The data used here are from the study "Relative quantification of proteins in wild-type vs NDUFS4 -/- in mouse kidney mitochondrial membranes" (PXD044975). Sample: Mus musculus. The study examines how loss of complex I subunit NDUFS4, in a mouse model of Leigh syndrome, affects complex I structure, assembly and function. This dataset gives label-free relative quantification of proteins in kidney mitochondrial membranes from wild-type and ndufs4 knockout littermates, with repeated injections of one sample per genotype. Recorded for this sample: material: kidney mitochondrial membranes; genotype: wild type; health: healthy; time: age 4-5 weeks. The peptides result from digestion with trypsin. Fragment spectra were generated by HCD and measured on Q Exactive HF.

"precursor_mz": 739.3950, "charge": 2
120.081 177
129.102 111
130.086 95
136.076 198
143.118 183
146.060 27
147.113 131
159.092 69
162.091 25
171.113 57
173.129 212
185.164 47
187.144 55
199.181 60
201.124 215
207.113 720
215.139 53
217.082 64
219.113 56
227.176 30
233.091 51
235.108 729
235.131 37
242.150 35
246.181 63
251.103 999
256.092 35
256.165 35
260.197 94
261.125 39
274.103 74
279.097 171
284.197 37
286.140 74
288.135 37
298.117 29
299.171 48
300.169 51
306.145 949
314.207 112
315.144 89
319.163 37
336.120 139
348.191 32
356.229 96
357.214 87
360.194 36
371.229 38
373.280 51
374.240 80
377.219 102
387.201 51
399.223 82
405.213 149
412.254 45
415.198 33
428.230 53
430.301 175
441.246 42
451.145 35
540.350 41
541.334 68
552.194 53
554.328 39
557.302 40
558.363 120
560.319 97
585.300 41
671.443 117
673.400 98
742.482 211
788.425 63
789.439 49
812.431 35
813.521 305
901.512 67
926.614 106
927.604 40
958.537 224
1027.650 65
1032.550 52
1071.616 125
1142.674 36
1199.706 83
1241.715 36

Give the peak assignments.
| m/z | ion |
|---|---|
| 147.113 | y1 |
| 260.197 | y2 |
| 373.280 | y3 |
| 430.301 | y4 |
| 558.363 | y5 |
| 671.443 | y6 |
| 742.482 | y7 |
| 813.521 | y8 |
| 1027.650 | y10 |
| 1142.674 | y11 |
| 1199.706 | y12 |
| 279.097 | b2 |
| 336.120 | b3 |
| 451.145 | b4 |
| 552.194 | b5 |
| 129.102 | y1-H2O |
| 130.086 | y1-NH3 |
| 541.334 | y5-NH3 |
| 251.103 | a2 |
| 256.092 | internal GDT-H2O |
| 256.165 | internal LAA |
| 274.103 | internal GDT |
| 284.197 | internal GLL |
| 299.171 | internal IQG |
| 357.214 | internal TLAA |
| 412.254 | internal IQGL |
| 136.076 | imm. Y |

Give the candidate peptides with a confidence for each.
1) DYGDTLAAIQGLLK, very likely

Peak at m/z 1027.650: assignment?
Ion: y10. m/z: 1027.650. Corresponds to the last 10 residues (TLAAIQGLLK), charge 1+.

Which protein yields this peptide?
Spectrin alpha chain, non-erythrocytic 1 (Sptan1, P16546), residues 1897 to 1910.

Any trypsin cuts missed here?
No missed cleavages.